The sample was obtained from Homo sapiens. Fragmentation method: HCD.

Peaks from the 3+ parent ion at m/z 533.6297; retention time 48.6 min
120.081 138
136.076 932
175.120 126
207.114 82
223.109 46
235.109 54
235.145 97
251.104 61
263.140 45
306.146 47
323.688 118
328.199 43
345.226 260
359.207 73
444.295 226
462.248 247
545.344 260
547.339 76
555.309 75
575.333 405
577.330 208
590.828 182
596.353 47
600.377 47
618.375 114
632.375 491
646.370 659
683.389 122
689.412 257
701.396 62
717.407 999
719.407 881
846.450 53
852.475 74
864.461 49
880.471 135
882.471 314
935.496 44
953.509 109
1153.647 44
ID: RSAFLAAYSSTVGLR
P(correct): 0.99
Chemical formula: C71H115N21O21; Calculated mass: 1597.8576 Da; Precursor mass error: +6.0 ppm; Organism: Homo sapiens; Order taken from the database: R1-F4, G13-L14
Peak assignments:
120.081	imm F
136.076	imm Y
175.120	y1
207.114	internal AY-CO
223.109	internal YS-CO
235.109	internal AY
251.104	internal YS
306.146	internal SAF
323.688	b6++
328.199	y3-NH3
345.226	y3
359.207	b7++
444.295	y4
462.248	b4
545.344	y5
547.339	a5
575.333	b5
618.375	a6
632.375	y6
646.370	b6
689.412	a7
701.396	y7-H2O
717.407	b7
719.407	y7
852.475	a8
864.461	y8-H2O
880.471	b8
882.471	y8
935.496	y9-H2O
953.509	y9